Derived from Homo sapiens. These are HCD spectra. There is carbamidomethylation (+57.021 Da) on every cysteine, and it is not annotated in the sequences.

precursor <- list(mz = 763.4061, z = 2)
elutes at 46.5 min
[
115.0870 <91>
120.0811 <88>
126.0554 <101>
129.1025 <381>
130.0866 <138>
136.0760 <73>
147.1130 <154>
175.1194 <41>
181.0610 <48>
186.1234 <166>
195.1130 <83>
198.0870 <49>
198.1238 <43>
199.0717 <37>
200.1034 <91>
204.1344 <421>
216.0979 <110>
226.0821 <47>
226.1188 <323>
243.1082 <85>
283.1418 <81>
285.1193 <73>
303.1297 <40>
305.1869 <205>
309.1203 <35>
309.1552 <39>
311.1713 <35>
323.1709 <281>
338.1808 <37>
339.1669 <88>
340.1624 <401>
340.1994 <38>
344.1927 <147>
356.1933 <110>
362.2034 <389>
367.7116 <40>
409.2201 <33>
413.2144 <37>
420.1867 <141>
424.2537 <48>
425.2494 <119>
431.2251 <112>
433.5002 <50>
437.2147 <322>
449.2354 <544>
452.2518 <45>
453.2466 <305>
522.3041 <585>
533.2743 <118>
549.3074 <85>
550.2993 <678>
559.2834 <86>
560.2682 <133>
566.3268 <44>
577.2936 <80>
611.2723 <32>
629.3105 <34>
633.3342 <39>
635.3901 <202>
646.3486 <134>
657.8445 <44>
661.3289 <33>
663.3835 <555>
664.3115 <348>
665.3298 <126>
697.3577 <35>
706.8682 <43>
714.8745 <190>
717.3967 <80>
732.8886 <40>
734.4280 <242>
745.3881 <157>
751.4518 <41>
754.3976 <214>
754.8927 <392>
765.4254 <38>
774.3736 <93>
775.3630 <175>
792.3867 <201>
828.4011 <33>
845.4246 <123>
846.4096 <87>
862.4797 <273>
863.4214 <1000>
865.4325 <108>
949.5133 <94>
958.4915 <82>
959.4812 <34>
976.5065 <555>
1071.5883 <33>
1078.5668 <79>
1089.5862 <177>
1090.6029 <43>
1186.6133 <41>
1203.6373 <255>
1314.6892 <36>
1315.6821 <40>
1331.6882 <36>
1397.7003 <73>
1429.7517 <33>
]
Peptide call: PPQNLIAQSQSGTGK
Certainty: 0.99
Mods: none; Calculated mass: 1524.7896 Da; Share of listed intensity explained: 76%; Backbone bonds with an ion: 13 of 14
Identified fragments:
* 129.10 = y1-H2O
* 130.09 = y1-NH3
* 147.11 = y1
* 186.12 = y2-H2O
* 195.11 = b2
* 198.09 = int(QS-H2O)
* 198.12 = int(PQ-CO)
* 200.10 = int(AQ)
* 204.13 = y2
* 216.10 = int(QS)
* 226.12 = int(PQ)
* 243.11 = int(QN)
* 285.12 = int(SQS-H2O)
* 303.13 = int(SQS)
* 323.17 = b3
* 340.16 = int(PQN)
* 344.19 = y4-H2O
* 356.19 = int(QNL)
* 362.20 = y4
* 409.22 = a4
* 420.19 = b4-NH3
* 431.23 = y5-H2O
* 437.21 = b4
* 449.24 = y5
* 453.25 = int(PQNL)
* 522.30 = a5
* 533.27 = b5-NH3
* 550.30 = b5
* 559.28 = y6-H2O
* 560.27 = y6-NH3
* 566.33 = int(PQNLI)
* 577.29 = y6
* 635.39 = a6
* 663.38 = b6
* 714.87 = y14++
* 717.40 = b7-NH3
* 754.40 = precursor-H2O++
* 754.89 = precursor-NH3++
* 774.37 = y8-H2O
* 775.36 = y8-NH3
* 792.39 = y8
* 862.48 = b8
* 863.42 = y9
* 949.51 = b9
* 958.49 = y10-H2O
* 959.48 = y10-NH3
* 976.51 = y10
* 1071.59 = y11-H2O
* 1089.59 = y11
* 1186.61 = y12-NH3
* 1203.64 = y12
* 1331.69 = y13